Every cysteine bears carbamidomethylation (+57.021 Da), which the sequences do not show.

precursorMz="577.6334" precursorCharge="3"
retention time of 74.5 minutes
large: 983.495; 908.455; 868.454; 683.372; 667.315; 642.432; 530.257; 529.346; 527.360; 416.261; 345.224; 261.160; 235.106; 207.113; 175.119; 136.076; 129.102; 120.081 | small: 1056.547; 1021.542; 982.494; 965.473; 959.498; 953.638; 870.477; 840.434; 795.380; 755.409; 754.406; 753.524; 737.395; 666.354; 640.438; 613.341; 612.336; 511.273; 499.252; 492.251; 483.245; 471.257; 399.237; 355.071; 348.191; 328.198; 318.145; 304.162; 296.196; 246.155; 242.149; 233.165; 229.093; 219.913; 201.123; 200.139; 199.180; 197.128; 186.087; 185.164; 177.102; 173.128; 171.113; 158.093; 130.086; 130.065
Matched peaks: 175.119 = y1 +R, 304.162 = y2 +E, 530.257 = y4 +PE, 667.315 = y5 +H, 795.380 = y6 +Q, 908.455 = y7 +L, 1021.542 = y8 +L, 511.273 = y8(2+), 235.106 = b2 +SF, 158.093 = y1-17, 207.113 = a2, 348.191 = int(LAY), 120.081 = Imm-F, 136.076 = Imm-Y
First choice: SFQLAYLLQHPEER, probability 99%
Modifications: none
Monoisotopic mass: 1729.8788 Da
Mass error: -0.2 ppm
Intensity explained: 25%
Cleavages seen: 8 of 13
Protein: SH2 domain-containing protein 5 (SH2D5, Q6ZV89)
Position in protein: 141-154
Measured neutral mass: 1729.878 Da
Residues the ladder does not order: S1-F2, Q3-Y6, P11-E12

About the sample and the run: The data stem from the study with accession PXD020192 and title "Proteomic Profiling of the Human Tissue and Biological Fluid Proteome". Taxon: Homo sapiens. Protein cleavage by trypsin. Fragmentation by HCD; spectra measured on Q Exactive HF.